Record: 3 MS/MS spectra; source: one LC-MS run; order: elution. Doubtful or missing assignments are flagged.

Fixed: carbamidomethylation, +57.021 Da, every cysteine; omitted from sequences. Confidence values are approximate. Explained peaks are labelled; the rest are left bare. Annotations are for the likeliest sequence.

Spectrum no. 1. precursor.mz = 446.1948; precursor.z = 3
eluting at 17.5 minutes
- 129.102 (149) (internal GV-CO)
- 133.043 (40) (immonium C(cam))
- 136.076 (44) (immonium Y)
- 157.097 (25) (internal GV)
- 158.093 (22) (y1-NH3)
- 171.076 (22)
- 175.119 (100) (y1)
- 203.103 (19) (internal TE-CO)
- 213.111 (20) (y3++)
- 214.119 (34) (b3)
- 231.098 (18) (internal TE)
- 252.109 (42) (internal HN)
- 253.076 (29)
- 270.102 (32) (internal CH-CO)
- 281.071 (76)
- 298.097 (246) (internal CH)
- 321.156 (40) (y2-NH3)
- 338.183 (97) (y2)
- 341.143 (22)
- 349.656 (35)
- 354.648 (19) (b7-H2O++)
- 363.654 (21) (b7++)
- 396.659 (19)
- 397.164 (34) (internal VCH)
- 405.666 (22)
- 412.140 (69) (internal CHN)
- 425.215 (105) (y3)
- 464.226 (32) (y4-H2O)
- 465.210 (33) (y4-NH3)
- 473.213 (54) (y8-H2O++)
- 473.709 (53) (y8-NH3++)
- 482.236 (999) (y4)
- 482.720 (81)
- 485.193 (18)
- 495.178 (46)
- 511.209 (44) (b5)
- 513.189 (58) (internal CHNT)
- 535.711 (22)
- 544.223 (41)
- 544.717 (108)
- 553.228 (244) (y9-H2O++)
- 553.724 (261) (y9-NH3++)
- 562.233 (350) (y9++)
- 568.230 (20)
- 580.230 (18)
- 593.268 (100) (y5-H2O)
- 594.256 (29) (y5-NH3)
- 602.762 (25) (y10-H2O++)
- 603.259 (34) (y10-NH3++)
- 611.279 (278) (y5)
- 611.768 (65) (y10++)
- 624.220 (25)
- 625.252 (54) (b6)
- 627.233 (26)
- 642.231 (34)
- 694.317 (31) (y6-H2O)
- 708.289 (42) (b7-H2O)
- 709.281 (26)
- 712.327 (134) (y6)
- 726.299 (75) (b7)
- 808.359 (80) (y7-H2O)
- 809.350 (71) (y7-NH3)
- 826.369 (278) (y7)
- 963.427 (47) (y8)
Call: GGVCHNTEGSYR
P(correct): 99%
Molecular formula: C53H81N19O20S
Monoisotopic mass: 1335.5626 Da
Cleavages seen: 10 of 11
Protein match: Fibrillin-1 (FBN1, P35555)

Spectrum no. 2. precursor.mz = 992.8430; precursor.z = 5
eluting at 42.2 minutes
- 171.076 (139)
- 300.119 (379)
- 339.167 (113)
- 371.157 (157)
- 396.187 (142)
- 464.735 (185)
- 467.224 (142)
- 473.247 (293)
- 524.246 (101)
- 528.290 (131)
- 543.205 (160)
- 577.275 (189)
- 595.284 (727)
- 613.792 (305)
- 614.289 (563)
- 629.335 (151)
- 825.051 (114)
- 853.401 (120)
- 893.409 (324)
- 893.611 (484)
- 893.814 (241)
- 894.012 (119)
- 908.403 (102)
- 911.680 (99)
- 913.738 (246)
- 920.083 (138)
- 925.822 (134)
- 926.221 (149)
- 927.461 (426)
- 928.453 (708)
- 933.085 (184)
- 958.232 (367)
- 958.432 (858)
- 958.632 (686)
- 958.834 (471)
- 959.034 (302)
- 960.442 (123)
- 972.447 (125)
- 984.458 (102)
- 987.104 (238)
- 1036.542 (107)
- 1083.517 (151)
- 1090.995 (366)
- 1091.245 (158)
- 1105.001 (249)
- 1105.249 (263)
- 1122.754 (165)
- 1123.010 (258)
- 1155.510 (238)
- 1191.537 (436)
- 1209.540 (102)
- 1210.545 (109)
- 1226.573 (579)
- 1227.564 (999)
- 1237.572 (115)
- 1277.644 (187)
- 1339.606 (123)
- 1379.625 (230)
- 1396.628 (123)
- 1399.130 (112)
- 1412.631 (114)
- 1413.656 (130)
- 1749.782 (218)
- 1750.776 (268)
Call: none found

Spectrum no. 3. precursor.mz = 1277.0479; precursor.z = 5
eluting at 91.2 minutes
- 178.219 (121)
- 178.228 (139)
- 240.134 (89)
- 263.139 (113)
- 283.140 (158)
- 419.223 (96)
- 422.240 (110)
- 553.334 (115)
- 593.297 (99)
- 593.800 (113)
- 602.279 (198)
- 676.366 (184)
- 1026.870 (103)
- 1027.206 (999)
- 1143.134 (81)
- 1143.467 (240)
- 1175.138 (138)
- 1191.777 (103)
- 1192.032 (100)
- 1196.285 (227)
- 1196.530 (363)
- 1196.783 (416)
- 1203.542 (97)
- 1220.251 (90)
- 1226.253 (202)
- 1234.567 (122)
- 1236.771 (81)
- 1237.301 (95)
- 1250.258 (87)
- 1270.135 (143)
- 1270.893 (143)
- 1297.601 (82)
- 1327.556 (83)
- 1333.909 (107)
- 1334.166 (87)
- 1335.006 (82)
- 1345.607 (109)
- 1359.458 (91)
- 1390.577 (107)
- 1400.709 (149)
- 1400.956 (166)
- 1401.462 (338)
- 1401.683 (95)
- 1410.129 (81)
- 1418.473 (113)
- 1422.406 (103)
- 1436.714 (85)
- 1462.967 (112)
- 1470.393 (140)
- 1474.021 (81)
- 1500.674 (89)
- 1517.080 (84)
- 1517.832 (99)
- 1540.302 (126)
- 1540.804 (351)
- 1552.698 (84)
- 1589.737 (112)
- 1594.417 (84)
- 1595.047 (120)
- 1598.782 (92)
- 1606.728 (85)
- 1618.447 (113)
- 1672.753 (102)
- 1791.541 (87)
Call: unknown

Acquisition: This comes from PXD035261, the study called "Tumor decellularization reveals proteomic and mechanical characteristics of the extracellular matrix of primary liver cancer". This one is from Homo sapiens. The study characterizes the extracellular matrix of primary liver cancers (hepatocellular carcinoma and cholangiocarcinoma) by decellularizing tumor and adjacent liver tissue and profiling the matrix proteome, alongside mechanical testing. Tumor and adjacent non-tumor matrix scaffolds from patients were analyzed by label-free proteomics, some with repeat injections. Peptides were produced with trypsin as the protease. MS2 spectra: HCD, acquired on Orbitrap Fusion Lumos.